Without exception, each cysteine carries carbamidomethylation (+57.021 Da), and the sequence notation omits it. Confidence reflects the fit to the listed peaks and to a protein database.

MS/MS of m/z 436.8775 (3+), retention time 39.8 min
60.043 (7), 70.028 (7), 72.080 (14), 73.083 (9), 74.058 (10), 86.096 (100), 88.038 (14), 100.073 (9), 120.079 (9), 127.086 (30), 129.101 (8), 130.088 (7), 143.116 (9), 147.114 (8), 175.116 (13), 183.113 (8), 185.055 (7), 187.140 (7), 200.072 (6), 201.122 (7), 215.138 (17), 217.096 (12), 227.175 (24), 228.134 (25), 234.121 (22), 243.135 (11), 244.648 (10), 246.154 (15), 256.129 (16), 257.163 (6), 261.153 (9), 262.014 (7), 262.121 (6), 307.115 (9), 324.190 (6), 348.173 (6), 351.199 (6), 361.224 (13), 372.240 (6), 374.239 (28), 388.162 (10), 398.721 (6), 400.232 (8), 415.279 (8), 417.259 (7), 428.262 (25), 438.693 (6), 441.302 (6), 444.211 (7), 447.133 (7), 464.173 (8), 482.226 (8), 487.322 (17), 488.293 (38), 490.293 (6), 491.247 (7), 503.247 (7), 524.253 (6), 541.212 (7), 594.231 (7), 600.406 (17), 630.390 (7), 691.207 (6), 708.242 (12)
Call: NFDSEDIAK(+43.01)AR
Confidence in the match: 90%
Molecular formula: C54H85N17O21; Theoretical neutral mass: 1307.6106 Da; Backbone bonds with an ion: 7 of 10; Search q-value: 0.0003; Species: Haloferax mediterranei
Annotation:
  175.116 y1
  246.154 y2
  417.259 y3
  488.293 y4
  244.648 y4++
  524.253 y9++
  262.121 b2
  464.173 b4
  708.242 b6
  400.232 y3-NH3
  691.207 b6-NH3
  234.121 a2
  447.133 internal DSED
  60.043 immonium S
  86.096 immonium L/I
  88.038 immonium D
  120.079 immonium F

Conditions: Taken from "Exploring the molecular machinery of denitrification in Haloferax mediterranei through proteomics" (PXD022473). Sample source (organism): Haloferax mediterranei ATCC 33500. The protease used was trypsin. Ion dissociation was performed by CID.